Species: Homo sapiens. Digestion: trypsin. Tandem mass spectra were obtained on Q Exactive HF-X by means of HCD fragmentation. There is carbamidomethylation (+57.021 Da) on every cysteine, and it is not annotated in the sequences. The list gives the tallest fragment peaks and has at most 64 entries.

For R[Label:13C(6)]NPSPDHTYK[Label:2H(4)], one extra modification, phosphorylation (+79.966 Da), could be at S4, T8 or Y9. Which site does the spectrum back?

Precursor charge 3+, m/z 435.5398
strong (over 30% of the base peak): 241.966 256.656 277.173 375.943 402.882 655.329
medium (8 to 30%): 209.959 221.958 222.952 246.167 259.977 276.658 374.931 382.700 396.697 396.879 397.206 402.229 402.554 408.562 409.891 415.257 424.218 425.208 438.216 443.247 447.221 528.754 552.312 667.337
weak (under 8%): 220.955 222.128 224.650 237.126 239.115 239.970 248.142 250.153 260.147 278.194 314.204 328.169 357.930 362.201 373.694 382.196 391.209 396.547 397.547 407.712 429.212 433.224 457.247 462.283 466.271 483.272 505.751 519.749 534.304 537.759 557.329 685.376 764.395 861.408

S4 carries the modification: R[Label:13C(6)]NPS[Phospho]PDHTYK[Label:2H(4)]. S4 fits y6++ at 382.700, y3+ at 415.257 and y5+ at 667.337; the alternative, T8, fails to. The ions y6++ at 382.700, y3+ at 415.257 and y5+ at 667.337 fit S4 and not Y9.

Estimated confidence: 99%
Matched peaks:
mz,ion
314.204,y2+
415.257,y3+
552.312,y4+
276.658,y4++
667.337,y5+
764.395,y6+
382.700,y6++
277.173,b2+
534.304,y4-H2O+
373.694,y6-H2O++
260.147,b2-NH3+
443.247,b4-H3PO4+
222.128,b4-H3PO4++
655.329,b6-H3PO4+
328.169,b6-H3PO4++
396.697,b7-H3PO4++
447.221,b8-H3PO4++
528.754,b9-H3PO4++
402.882,prec-H3PO4+++
239.115,int HT